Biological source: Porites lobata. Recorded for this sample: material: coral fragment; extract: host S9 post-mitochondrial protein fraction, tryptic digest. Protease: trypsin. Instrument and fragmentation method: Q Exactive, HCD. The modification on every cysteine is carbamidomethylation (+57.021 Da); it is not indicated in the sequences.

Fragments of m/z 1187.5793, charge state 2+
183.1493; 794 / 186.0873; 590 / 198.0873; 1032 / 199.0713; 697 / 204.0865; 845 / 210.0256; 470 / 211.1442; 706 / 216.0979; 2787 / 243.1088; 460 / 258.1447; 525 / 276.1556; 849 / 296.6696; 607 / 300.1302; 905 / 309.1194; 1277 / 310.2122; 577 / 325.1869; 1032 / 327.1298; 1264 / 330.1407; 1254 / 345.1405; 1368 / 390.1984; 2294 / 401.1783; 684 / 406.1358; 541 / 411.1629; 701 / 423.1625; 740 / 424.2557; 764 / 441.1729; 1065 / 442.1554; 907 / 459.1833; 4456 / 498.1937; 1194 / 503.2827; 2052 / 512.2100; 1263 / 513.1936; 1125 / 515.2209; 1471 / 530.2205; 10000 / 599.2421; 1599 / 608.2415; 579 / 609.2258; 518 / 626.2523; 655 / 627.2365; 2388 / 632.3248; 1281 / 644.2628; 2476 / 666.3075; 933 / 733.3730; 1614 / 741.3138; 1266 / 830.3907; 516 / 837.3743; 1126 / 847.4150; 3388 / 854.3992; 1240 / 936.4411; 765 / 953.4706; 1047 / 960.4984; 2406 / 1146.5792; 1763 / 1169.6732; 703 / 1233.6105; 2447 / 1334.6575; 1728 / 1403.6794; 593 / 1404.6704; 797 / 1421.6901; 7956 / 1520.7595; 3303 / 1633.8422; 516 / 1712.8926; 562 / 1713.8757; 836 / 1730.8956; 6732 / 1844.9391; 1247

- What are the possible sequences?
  {"[Acetyl]-SSQNANPIVSTSWLNTELNEK": 0.99}

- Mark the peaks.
  276.1556 -> y2 | 390.1984 -> y3 | 503.2827 -> y4 | 632.3248 -> y5 | 733.3730 -> y6 | 847.4150 -> y7 | 960.4984 -> y8 | 1146.5792 -> y9 | 1233.6105 -> y10 | 1334.6575 -> y11 | 1421.6901 -> y12 | 1520.7595 -> y13 | 1633.8422 -> y14 | 1730.8956 -> y15 | 1844.9391 -> y16 | 345.1405 -> b3 | 459.1833 -> b4 | 530.2205 -> b5 | 644.2628 -> b6 | 741.3138 -> b7 | 854.3992 -> b8 | 953.4706 -> b9 | 258.1447 -> y2-H2O | 830.3907 -> y7-NH3 | 1403.6794 -> y12-H2O | 1404.6704 -> y12-NH3 | 1712.8926 -> y15-H2O | 1713.8757 -> y15-NH3 | 199.0713 -> b2-H2O | 327.1298 -> b3-H2O | 441.1729 -> b4-H2O | 442.1554 -> b4-NH3 | 512.2100 -> b5-H2O | 513.1936 -> b5-NH3 | 626.2523 -> b6-H2O | 627.2365 -> b6-NH3 | 837.3743 -> b8-NH3 | 936.4411 -> b9-NH3 | 183.1493 -> internal-PI-CO | 186.0873 -> internal-NA | 198.0873 -> internal-SQ-H2O | 211.1442 -> internal-PI | 216.0979 -> internal-SQ | 243.1088 -> internal-QN | 300.1302 -> internal-NAN | 310.2122 -> internal-PIV | 325.1869 -> internal-NPI | 330.1407 -> internal-SQN | 401.1783 -> internal-SQNA | 424.2557 -> internal-NPIV

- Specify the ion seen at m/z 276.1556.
  The annotation at m/z 276.1556 is y2, which stands for the last 2 residues (EK), charge 1+.

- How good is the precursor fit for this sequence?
  Calculation gives m/z 1187.5797, hence an error of -0.3 ppm.

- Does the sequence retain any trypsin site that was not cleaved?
  No.